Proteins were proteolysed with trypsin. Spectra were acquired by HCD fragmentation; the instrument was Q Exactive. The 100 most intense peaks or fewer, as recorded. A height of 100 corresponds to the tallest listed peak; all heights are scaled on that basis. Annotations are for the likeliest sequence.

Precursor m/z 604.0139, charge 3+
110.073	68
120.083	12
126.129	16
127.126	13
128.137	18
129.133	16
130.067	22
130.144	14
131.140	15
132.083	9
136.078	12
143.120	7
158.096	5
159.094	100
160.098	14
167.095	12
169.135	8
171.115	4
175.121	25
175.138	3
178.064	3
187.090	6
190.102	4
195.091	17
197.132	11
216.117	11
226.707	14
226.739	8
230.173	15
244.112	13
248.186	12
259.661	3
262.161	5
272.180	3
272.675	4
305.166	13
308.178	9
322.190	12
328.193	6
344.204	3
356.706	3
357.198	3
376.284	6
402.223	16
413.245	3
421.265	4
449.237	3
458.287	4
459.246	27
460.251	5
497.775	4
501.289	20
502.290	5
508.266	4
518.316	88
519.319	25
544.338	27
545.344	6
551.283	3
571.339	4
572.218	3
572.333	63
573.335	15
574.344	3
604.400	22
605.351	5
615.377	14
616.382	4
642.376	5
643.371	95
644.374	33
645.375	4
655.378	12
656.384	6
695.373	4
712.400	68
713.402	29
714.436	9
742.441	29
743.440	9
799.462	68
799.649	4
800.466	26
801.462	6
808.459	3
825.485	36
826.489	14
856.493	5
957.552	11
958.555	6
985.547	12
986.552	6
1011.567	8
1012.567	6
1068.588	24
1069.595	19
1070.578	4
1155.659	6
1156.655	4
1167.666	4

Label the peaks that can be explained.
175.121,y1
322.190,y2
421.265,y3
518.316,y4
259.661,y4²⁺
655.378,y5
328.193,y5²⁺
712.400,y6
356.706,y6²⁺
825.485,y7
413.245,y7²⁺
1011.567,y8
1068.588,y9
1167.666,y10
402.223,b2
459.246,b3
572.333,b4
643.371,b5
742.441,b6
799.462,b7
985.547,b8
1155.659,b10
158.096,y1-NH3
305.166,y2-NH3
501.289,y4-NH3
808.459,y7-NH3
497.775,y8-NH3²⁺
544.338,a4
615.377,a5
714.436,a6
957.552,a8
143.120,internal GI-CO
167.095,internal GH-CO
169.135,internal PV-CO
171.115,internal GI
195.091,internal GH
197.132,internal PV
216.117,internal GW-CO
244.112,internal GW
308.178,internal LGH
344.204,internal PVF
357.198,internal GWL
110.073,immonium H
120.083,immonium F
159.094,immonium W
230.173,cleaved tag
126.129,reporter
127.126,reporter
128.137,reporter
129.133,reporter
130.144,reporter
131.140,reporter
160.098,immonium W iso1
460.251,b3 iso1
502.290,y4-NH3 iso1
519.319,y4 iso1
545.344,a4 iso1
573.335,b4 iso1
574.344,b4 iso2
616.382,a5 iso1
644.374,b5 iso1
645.375,b5 iso2
656.384,y5 iso1
713.402,y6 iso1
743.440,b6 iso1
800.466,b7 iso1
801.462,b7 iso2
826.489,y7 iso1
958.555,a8 iso1
986.552,b8 iso1
1012.567,y8 iso1
1069.595,y9 iso1
1156.655,b10 iso1

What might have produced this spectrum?
[+229.1629]-GDGIAVGWLGHPVFR (almost certain)

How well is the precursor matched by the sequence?
The error is +17.1 ppm relative to the theoretical m/z of 604.0036.